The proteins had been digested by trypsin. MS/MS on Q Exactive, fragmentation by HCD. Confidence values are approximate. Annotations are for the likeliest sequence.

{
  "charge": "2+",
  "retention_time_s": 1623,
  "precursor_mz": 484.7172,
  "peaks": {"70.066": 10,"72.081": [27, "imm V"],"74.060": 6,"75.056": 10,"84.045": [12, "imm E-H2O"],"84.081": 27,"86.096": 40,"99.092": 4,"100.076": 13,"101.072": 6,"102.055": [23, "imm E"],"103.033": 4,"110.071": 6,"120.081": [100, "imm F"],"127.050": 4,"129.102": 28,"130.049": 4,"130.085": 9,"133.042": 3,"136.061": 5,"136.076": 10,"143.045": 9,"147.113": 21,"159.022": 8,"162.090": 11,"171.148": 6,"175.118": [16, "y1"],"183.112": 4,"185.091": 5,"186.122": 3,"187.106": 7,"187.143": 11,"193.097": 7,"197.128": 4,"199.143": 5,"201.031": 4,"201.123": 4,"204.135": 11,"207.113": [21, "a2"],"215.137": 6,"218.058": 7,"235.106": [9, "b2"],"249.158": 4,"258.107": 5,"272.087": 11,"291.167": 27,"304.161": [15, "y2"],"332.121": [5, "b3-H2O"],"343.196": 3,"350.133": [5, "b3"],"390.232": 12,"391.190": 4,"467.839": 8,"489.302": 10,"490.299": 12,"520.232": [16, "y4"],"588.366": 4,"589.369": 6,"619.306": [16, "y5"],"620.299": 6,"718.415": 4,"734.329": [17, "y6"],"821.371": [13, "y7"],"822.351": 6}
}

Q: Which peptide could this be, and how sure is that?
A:
1. FSDVSEER (0.99)

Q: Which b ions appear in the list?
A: b2 and b3.

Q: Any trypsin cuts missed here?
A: Count: 0.

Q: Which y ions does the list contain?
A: y1, y2, y4, y5, y6 and y7.